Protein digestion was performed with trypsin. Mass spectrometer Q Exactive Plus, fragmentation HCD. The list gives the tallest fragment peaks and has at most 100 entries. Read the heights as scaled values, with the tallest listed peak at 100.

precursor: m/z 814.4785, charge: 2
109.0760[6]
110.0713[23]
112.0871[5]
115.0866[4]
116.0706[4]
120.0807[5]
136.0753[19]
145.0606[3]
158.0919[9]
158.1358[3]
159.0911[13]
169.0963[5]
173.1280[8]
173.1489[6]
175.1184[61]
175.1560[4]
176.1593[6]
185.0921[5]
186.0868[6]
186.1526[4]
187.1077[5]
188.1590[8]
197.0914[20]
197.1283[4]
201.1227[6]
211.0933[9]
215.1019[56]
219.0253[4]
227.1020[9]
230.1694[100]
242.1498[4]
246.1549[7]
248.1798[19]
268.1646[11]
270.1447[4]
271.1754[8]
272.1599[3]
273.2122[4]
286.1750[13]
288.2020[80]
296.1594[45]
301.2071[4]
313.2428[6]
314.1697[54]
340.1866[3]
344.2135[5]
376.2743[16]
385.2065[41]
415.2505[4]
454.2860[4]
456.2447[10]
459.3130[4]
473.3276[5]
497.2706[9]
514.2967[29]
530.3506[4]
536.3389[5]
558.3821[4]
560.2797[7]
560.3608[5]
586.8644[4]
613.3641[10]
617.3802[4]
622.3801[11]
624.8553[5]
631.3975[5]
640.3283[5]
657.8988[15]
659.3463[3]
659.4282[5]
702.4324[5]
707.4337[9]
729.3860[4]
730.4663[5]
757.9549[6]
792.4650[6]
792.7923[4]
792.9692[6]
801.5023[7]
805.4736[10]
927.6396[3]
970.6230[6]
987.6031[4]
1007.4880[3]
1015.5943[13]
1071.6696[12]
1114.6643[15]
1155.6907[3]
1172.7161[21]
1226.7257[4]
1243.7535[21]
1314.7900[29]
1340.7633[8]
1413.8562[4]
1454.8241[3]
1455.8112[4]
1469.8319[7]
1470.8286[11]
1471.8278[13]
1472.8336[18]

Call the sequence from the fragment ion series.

The precursor's neutral mass is 1626.942 Da, given m/z 814.4785 and charge 2+.

y series (read from the C-terminus; start 19.018, water plus a proton):
y1 175.1184: +156.1006 = R
y2 288.2020: +113.0836 = L/I
y4 514.2967: +226.0947 = a gap that may be E + P (this step gives no order)
y5 613.3641: +99.0674 = V
y6 970.6230: +357.2589 = K(+229.16)
y7 1071.6696: +101.0466 = T
y8 1172.7161: +101.0465 = T
y9 1243.7535: +71.0374 = A
y10 1314.7900: +71.0365 = A
y11 1413.8562: +99.0662 = V
The whole peptide (MH+) lies 214.09 above the last y ion, matching a gap that may be D + V (this step gives no order)

The b series is read from the N-terminus and starts from a proton (1.007):
b2 215.1019: +214.0946 = a gap that may be D + V (this step gives no order)
b3 314.1697: +99.0678 = V
b4 385.2065: +71.0368 = A
b5 456.2447: +71.0382 = A
b 1015.5943: +559.3496 = residues not identified by this step
b 1114.6643: +99.0700 = V
b 1340.7633: +226.0990 = a gap that may be E + P (this step gives no order)
Last b ion to whole peptide (MH+, less water): 269.18 = a gap that may be L/I + R (this step gives no order)

These steps get as far as <214.0946>VAATTK(+229.16)V<226.0990>LR, leaving the gaps open. Any L could be I.

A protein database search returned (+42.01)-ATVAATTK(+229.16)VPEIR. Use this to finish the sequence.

214.0946 Da is (+42.01)-AT, whose residues add up to 214.095.
226.0990 Da is PE, whose residues add up to 226.095.
The whole peptide comes to 1626.951 Da, against 1626.942 measured.

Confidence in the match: 0.99
Interpreted peaks:
112.09,imm(R-NH3)
158.09,y1-NH3
173.13,int(TV-CO)
175.12,y1
187.11,a2
197.09,b2-H2O
197.13,int(VP)
201.12,int(TV)
215.10,b2
227.10,int(PE)
230.17,tag ion
242.15,int(VAA)
271.18,y2-NH3
272.16,int(TVA)
286.18,a3
288.20,y2
296.16,b3-H2O
314.17,b3
340.19,int(PEI)
385.21,b4
456.24,b5
459.31,int(TK(+229.16))
497.27,y4-NH3
514.30,y4
536.34,y7++
558.38,int(TK(+229.16)V)
560.36,int(TTK(+229.16))
586.86,y8++
613.36,y5
622.38,y9++
631.40,int(ATTK(+229.16))
640.33,b7-H2O
657.90,y10++
659.43,int(TTK(+229.16)V)
707.43,y11++
757.95,y12++
805.47,parent-H2O++
970.62,y6
987.60,a8
1015.59,b8
1071.67,y7
1114.66,b9
1155.69,y8-NH3
1172.72,y8
1226.73,y9-NH3
1243.75,y9
1314.79,y10
1340.76,b11
1413.86,y11